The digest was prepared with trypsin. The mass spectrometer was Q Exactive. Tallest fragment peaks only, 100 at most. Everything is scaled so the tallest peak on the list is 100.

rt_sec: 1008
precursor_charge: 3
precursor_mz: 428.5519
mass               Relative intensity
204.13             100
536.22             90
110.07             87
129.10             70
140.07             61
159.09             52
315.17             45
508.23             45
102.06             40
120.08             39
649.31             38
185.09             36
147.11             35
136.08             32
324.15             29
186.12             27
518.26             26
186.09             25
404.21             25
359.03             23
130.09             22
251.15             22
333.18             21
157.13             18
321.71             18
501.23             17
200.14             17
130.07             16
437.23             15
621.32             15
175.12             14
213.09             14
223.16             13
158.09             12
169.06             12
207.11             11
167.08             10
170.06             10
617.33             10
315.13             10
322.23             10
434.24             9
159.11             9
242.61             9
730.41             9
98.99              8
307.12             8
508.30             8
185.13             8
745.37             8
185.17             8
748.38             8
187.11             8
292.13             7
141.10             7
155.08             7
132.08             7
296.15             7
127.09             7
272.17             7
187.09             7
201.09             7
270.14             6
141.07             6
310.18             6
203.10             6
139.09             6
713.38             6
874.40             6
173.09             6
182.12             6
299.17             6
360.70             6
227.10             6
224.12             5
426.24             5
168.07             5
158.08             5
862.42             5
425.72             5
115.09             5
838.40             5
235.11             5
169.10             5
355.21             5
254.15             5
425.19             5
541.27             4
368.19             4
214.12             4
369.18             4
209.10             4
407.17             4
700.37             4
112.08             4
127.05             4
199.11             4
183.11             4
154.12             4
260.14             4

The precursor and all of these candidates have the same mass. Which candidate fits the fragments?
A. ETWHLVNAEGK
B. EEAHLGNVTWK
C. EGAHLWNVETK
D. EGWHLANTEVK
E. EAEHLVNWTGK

The answer is A, ETWHLVNAEGK. Matching b and y ions: 7 for A, 2 for B, 1 for C, 1 for D and 3 for E.

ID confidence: 0.99
Peak identities: 147.11 y1; 204.13 y2; 333.18 y3; 404.21 y4; 617.33 y6; 730.41 y7; 434.24 y8++; 129.10 y1-H2O; 130.09 y1-NH3; 186.12 y2-H2O; 187.11 y2-NH3; 315.17 y3-H2O; 501.23 y5-NH3; 713.38 y7-NH3; 425.72 y8-NH3++; 213.09 b2-H2O; 536.22 b4-H2O; 649.31 b5-H2O; 748.38 b6-H2O; 862.42 b7-H2O; 102.06 a1; 203.10 a2; 158.09 internal NA-CO; 173.09 internal AE-CO; 186.09 internal NA; 201.09 internal AE; 214.12 internal VN; 223.16 internal HL-CO; 251.15 internal HL; 296.15 internal WH-CO; 315.13 internal NAE; 324.15 internal WH; 425.19 internal TWH; 437.23 internal WHL; 110.07 H immonium; 159.09 W immonium
Looks chimeric with: LANIEGFDAHAK (3+, m/z 429.22): 185.13 b2; 299.17 b3; 355.21 y3; 541.27 y5; 745.37 y7